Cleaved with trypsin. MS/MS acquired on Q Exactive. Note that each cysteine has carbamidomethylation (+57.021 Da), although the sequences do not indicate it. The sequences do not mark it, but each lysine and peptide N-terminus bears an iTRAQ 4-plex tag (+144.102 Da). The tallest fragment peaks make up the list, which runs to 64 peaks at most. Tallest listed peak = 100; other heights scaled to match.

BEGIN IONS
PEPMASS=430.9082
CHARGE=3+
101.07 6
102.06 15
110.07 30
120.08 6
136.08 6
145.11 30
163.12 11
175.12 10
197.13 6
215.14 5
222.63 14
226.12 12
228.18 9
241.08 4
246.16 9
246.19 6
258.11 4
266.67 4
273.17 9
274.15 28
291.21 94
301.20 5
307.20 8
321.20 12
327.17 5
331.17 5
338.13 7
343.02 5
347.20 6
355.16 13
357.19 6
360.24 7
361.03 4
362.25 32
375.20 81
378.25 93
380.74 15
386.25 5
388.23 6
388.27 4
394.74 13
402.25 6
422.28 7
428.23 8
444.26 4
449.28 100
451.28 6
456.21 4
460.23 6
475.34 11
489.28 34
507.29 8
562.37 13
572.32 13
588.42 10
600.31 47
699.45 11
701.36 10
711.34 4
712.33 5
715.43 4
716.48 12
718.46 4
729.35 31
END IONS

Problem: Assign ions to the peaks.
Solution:
| m/z | ion |
|---|---|
| 291.21 | y1 +K |
| 378.25 | y2 +S |
| 449.28 | y3 +A |
| 562.37 | y4 +I |
| 274.15 | b1 +E |
| 375.20 | b2 +T |
| 600.31 | b4 +PQ |
| 729.35 | b5 +E |
| 360.24 | y2-H2O |
| 357.19 | b2-H2O |
| 711.34 | b5-H2O |
| 712.33 | b5-NH3 |
| 246.16 | a1 |
| 347.20 | a2 |
| 444.26 | a3 |
| 572.32 | a4 |
| 701.36 | a5 |
| 226.12 | int. PQ |
| 258.11 | int. QE |
| 327.17 | int. TPQ |
| 355.16 | int. PQE |
| 456.21 | int. TPQE |
| 101.07 | immonium Q |
| 102.06 | immonium E |
| 145.11 | tag ion |

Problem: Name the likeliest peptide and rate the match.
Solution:
1. ETPQEIASK	99%

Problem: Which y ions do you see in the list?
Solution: y1, y2, y3 and y4.